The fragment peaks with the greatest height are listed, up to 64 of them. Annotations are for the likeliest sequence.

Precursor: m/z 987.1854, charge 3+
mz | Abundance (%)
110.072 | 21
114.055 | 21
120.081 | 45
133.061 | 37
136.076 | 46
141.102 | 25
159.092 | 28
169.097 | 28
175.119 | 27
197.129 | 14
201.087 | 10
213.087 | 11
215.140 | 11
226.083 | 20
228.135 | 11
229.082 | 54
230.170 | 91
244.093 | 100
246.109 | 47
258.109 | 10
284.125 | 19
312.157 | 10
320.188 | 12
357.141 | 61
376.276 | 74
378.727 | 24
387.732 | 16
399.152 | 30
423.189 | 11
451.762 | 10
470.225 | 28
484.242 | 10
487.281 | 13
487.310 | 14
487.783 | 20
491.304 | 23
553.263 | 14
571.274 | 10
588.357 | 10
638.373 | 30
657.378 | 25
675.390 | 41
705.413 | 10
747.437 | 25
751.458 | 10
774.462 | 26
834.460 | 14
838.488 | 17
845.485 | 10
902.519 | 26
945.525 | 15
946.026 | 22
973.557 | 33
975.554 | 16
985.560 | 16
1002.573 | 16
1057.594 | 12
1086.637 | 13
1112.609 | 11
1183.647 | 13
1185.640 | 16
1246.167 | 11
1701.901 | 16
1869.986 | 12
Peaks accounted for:
mz,ion
114.055,b1
120.081,immonium F
201.087,a2
229.082,b2
230.170,cleaved tag
357.141,b3
376.276,y1
470.225,b4
491.304,y2
553.263,b5-H2O
571.274,b5
638.373,y3
705.413,int. AEFK(tmt)
751.458,y4
838.488,y5
845.485,y10^2+
945.525,y12^2+
946.026,y12^2+ M+1
985.560,y6
1057.594,y14-NH3^2+
1185.640,y8
Best hit: (ac)-ADQLTEEQIAEFK(tmt)EAFSLFDK(tmt)
Chance of being right: 0.99
Modifications: acetylation on the N-terminus, a TMT 6/10/11-plex tag on K13 and a TMT 6/10/11-plex tag on K21 | Formula: C129[13C]8H209N27[15N]2O43 | Calculated mass: 2958.5268 Da | Mass error: +2.6 ppm | Matched intensity: 39% | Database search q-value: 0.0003 | Precursor neutral mass: 2958.534 Da

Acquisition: This sample is of Drosophila melanogaster origin. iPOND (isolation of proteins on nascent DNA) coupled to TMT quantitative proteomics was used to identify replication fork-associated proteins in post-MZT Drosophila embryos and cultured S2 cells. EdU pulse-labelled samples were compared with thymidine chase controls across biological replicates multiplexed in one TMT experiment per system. Proteins were proteolysed with trypsin. Fragmented by HCD.